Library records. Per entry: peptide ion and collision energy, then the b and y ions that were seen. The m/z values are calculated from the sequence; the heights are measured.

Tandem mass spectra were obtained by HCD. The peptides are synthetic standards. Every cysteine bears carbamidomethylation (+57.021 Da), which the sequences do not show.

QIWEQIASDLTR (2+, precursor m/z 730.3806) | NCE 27
175.119/5 (y1)
242.150/36 (b2)
276.167/6 (y2)
389.251/11 (y3)
428.229/9 (b3)
452.248/1 (y8^2)
504.278/8 (y4)
516.770/1 (y9^2)
557.272/14 (b4)
591.310/36 (y5)
609.809/14 (y10^2)
662.347/92 (y6)
666.351/1 (y11^2)
685.330/7 (b5)
775.431/53 (y7)
798.414/5 (b6)
869.452/2 (b7)
903.489/49 (y8)
1032.532/45 (y9)
1218.611/100 (y10)
1331.695/2 (y11)

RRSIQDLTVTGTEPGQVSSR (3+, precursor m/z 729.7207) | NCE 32
175.119/2 (y1)
321.196/1 (b5^2)
349.183/1 (y3)
365.696/1 (y7^2)
378.709/18 (b6^2)
435.251/1 (b7^2)
448.251/1 (y4)
485.775/4 (b8^2)
535.309/3 (b9^2)
585.833/2 (b10^2)
614.344/1 (b11^2)
633.331/1 (y6)
664.868/1 (b12^2)
729.389/20 (b13^2)
730.384/100 (y7)
756.411/1 (b6)
859.427/1 (y8)
870.455/1 (b16^2)
919.990/1 (b17^2)
960.474/2 (y9)
1007.022/1 (b19^2)
1017.496/3 (y10)
1118.544/4 (y11)
1217.612/1 (y12)
1318.660/1 (y13)
1431.744/3 (y14)

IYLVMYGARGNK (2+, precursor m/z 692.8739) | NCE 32
147.113/6 (y1)
261.156/2 (y2)
277.155/100 (b2)
318.177/3 (y3)
383.204/1 (y7^2)
390.239/46 (b3)
448.724/7 (y8^2)
489.307/7 (b4)
498.258/9 (y9^2)
545.315/3 (y5)
554.800/17 (y10^2)
602.337/30 (y6)
620.348/1 (b5)
636.332/12 (y11^2)
765.400/45 (y7)
896.441/77 (y8)
995.509/47 (y9)
1067.571/1 (b9)
1108.593/36 (y10)
1238.635/2 (b11)
1271.656/5 (y11)